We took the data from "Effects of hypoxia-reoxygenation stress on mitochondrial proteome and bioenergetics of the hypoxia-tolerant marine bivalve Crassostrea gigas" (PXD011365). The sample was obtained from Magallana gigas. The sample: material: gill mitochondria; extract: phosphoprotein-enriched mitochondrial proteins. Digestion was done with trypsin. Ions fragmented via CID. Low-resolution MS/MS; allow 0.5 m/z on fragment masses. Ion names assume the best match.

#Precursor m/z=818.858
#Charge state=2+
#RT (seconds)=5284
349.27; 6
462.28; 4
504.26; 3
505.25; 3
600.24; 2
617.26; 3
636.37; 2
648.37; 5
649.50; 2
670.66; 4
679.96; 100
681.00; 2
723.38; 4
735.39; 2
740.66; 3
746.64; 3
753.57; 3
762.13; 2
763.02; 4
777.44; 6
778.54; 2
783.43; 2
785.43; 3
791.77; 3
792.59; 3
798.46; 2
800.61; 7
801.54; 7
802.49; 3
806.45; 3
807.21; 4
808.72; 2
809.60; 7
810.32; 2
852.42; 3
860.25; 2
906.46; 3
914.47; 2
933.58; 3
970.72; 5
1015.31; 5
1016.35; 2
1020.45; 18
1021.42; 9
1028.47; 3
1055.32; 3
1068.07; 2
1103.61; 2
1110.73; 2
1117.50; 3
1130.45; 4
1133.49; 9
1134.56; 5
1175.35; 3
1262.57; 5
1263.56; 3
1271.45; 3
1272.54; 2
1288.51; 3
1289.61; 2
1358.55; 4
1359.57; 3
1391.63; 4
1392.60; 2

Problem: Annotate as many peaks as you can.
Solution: y3 (349.27), y4 (462.28), b4 (504.26), b5-17 (600.24), b5 (617.26), y5 (648.37), y5+i (649.50), y6 (777.44), y6+i (778.54), b7 (860.25), y7 (906.46), y8 (1020.45), y8+i (1021.42), y9 (1133.49), y9+i (1134.56), y10 (1262.57), y10+i (1263.56), b10-17 (1271.45), b10-17+i (1272.54), b10 (1288.51), b10+i (1289.61), b11-17 (1358.55), b11-17+i (1359.57), y11 (1391.63), y11+i (1392.60)

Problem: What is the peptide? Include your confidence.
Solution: MNEEINEEWISDK
How sure: very high
Not ruled out: none

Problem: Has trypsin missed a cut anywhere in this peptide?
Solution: No missed sites.

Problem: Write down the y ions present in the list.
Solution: y3, y4, y5, y6, y7, y8, y9, y10 and y11.

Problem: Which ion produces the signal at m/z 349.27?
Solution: m/z 349.27 is y3: the last 3 residues (SDK), charge 1+.

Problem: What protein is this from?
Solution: NADH-ubiquinone oxidoreductase 75 kDa subunit, mitochondrial (CGI_10021398, K1RIT6), residues 283 to 295; number of other genes with the same peptide: 2.